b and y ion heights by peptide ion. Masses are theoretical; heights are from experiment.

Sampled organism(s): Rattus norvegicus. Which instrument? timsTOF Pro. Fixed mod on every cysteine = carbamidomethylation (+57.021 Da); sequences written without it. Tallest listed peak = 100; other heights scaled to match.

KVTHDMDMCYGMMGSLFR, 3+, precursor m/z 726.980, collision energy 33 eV
{579.32, 51.2} y5+
{641.26, 72.5} b10++
{669.77, 58.3} b11++
{676.78, 100.0} y11++
{710.37, 45.7} y6+
{841.41, 10.2} y7+
{898.43, 40.2} y8+
{925.86, 64.6} y15++
{958.41, 44.9} b8+
{1061.49, 59.0} y9+
{1118.44, 18.1} b9+
{1281.51, 27.6} b10+

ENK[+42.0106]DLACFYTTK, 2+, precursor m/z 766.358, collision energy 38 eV
{248.16, 39.2} y2+
{349.21, 40.0} y3+
{414.20, 35.8} b3+
{512.27, 32.5} y4+
{529.23, 12.1} b4+
{642.31, 48.3} b5+
{659.34, 24.2} y5+
{713.35, 5.0} b6+
{819.37, 65.4} y6+
{873.38, 26.7} b7+
{890.41, 100.0} y7+
{1003.49, 20.4} y8+
{1020.45, 31.2} b8+
{1118.52, 27.9} y9+
{1288.62, 4.6} y10+

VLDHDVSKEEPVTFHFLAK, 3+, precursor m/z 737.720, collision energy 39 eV
{447.74, 49.5} b8++
{478.30, 32.3} y4+
{530.30, 100.0} y9++
{576.78, 33.3} b10++
{580.27, 34.4} b5+
{615.36, 19.4} y5+
{674.84, 47.3} b12++
{679.34, 15.6} b6+
{762.43, 11.8} y6+
{766.37, 29.6} b7+
{798.90, 38.7} b14++
{863.48, 27.4} y7+
{873.96, 40.9} y15++
{894.47, 29.6} b8+
{940.96, 49.5} b16++
{962.55, 13.4} y8+
{997.50, 54.8} b17++
{1023.51, 31.7} b9+
{1059.60, 4.8} y9+
{1152.55, 23.7} b10+

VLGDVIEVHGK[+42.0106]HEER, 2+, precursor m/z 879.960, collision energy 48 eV
{304.16, 92.5} y2+
{385.21, 31.2} b4+
{433.20, 100.0} y3+
{484.28, 55.0} b5+
{570.26, 83.7} y4+
{597.36, 86.2} b6+
{726.40, 26.2} b7+
{740.37, 78.8} y5+
{797.39, 77.5} y6+
{825.47, 57.5} b8+
{934.45, 83.7} y7+
{962.53, 47.5} b9+
{1033.52, 78.8} y8+
{1162.56, 12.5} y9+
{1189.66, 50.0} b11+
{1275.64, 68.8} y10+

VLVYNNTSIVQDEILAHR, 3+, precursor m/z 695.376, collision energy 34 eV
{213.16, 92.4} b2+
{312.18, 23.9} y2+
{369.72, 39.6} y6++
{383.21, 53.5} y3+
{427.23, 30.8} y7++
{496.30, 34.0} y4+
{691.38, 49.0} y12++
{738.43, 13.8} y6+
{748.40, 49.7} y13++
{805.42, 48.4} y14++
{853.45, 42.1} y7+
{886.95, 100.0} y15++
{891.46, 25.8} b8+
{936.48, 78.6} y16++
{981.51, 27.7} y8+
{1080.58, 39.6} y9+
{1193.66, 28.9} y10+
{1381.74, 20.8} y12+

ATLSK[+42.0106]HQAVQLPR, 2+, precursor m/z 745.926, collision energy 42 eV
{272.17, 49.0} y2+
{286.18, 49.7} b3+
{373.21, 83.4} b4+
{385.26, 39.3} y3+
{513.31, 71.0} y4+
{612.38, 40.7} y5+
{680.37, 39.3} b6+
{683.42, 100.0} y6+
{808.43, 62.7} b7+
{811.48, 42.1} y7+
{879.47, 33.1} b8+
{948.54, 33.1} y8+
{978.54, 42.7} b9+
{1106.60, 34.5} b10+
{1118.64, 29.0} y9+
{1205.67, 28.3} y10+
{1318.76, 6.2} y11+

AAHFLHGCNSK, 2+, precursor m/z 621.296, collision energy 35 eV
{280.14, 100.0} b3+
{427.21, 85.4} b4+
{565.24, 83.6} y5+
{702.30, 34.5} y6+
{815.38, 86.4} y7+
{962.45, 90.0} y8+